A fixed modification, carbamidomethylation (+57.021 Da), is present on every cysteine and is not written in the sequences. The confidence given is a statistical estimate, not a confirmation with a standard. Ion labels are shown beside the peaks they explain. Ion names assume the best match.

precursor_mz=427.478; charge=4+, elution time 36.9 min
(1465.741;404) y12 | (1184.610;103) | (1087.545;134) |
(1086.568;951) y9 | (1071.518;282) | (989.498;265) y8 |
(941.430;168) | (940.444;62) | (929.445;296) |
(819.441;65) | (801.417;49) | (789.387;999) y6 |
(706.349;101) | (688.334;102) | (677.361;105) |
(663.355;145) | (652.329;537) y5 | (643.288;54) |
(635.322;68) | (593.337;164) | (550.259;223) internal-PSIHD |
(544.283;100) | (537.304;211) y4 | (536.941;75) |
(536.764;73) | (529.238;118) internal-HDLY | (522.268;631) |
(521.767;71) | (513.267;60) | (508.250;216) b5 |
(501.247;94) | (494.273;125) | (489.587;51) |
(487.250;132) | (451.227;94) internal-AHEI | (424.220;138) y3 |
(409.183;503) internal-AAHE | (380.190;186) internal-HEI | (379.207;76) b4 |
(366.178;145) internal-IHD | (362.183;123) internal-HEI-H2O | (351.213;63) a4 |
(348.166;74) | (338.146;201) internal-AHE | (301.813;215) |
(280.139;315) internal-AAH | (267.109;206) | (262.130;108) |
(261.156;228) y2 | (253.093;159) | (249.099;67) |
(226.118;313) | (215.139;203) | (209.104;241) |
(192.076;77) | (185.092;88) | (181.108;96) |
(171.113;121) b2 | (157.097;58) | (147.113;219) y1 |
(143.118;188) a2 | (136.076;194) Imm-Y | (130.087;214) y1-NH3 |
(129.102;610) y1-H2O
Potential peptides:
- VAAHEIPSIHDLYNK (99%)
Chemical formula: C77H119N21O23 | Theoretical neutral mass: 1705.8788 Da | Matched intensity: 59% | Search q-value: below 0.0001 | From protein: Macro domain-containing protein (SMACR_03037, A0A8S8ZV40) | Protein positions: 41-55 | Taxon: Sordaria macrospora | Observed mass: 1705.883 Da | Residues whose order the peaks leave open: V1-A2, S8-I9

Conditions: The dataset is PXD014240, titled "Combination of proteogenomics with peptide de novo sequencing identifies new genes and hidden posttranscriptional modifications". Organism(s): Sordaria macrospora. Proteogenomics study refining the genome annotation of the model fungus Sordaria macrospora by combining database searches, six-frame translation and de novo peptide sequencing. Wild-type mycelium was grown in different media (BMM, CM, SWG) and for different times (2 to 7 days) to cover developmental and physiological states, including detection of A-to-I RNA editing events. The sample: strain: R19027 (wild type); genotype: wild type; genome: PRJNA391581; material: mycelium; time: 7 days; medium: BMM liquid medium; method: trypsin digestion, pH 8. Proteins were subjected to digestion with trypsin.